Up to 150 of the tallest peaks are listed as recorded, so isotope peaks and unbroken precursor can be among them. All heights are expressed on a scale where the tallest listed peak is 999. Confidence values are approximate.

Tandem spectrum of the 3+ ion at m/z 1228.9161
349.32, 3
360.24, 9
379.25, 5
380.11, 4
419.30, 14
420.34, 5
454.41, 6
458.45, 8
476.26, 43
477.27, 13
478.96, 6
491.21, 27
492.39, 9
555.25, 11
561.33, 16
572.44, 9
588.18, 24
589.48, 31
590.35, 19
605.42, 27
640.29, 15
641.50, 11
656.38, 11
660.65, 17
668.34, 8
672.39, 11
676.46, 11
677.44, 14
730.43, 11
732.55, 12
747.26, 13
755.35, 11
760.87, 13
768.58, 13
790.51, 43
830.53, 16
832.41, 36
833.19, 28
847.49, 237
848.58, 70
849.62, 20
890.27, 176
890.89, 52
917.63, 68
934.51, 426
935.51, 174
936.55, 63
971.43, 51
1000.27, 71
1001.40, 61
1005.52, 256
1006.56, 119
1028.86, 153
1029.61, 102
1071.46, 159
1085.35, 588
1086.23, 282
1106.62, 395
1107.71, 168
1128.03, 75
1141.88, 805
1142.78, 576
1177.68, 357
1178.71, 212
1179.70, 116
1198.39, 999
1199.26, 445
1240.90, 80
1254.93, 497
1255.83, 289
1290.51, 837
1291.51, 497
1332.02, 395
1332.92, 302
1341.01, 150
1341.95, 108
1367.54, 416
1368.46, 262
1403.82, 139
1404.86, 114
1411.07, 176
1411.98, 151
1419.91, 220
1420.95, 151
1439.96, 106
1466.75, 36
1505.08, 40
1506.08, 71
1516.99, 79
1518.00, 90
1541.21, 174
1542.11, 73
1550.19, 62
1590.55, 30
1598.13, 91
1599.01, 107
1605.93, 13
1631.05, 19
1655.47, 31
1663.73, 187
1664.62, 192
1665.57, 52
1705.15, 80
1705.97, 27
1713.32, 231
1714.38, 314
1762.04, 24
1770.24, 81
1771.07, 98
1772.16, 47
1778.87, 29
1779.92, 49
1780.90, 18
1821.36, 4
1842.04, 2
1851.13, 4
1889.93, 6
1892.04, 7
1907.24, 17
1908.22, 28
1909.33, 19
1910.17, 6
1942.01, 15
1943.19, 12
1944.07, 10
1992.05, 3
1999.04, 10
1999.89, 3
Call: C(+39.99)QFGLAQEC(+57.02)LHHAQDYGGLLLLATASGNANMVNK
Probability correct: 85%
Modifications: cyclised carbamidomethylation on C1 and carbamidomethylation on C9 | Theoretical neutral mass: 3683.7283 Da | Mass error: -0.5 ppm | From protein: Coatomer subunit beta' (COPB2, P35606) | Location: 681-714 | Species: Homo sapiens | Order not fixed by the main ion series: C1-G4, L5-Q14, N28-A29, M31-N33
Peak assignments:
476.26,b4
477.27,b4 13C
491.21,y4
492.39,y4 13C
605.42,y5
790.51,y7
847.49,y8
848.58,y8 13C
890.27,b15 2+
934.51,y9
935.51,y9 13C
971.43,b16 2+
1000.27,b17 2+
1005.52,y10
1006.56,y10 13C
1028.86,b18 2+
1085.35,b19 2+
1106.62,y11
1107.71,y11 13C
1141.88,b20 2+
1177.68,y12
1178.71,y12 13C
1198.39,b21 2+
1254.93,b22 2+
1290.51,b23 2+ or y13
1341.01,b24 2+
1403.82,y14
1404.86,y14 13C
1411.07,b26-H2O 2+ or b26-NH3 2+
1419.91,b26 2+
1516.99,y15
1518.00,y15 13C
1541.21,b29 2+
1598.13,b30 2+
1663.73,b14
1664.62,b14 13C
1770.24,b33 2+
1778.87,b15

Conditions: The study's record names Homo sapiens and Mus musculus. Sample details: method: CID, ion trap MS/MS peak list (MaxQuant). The digestion used trypsin. Low-resolution MS/MS; allow 0.5 m/z on fragment masses.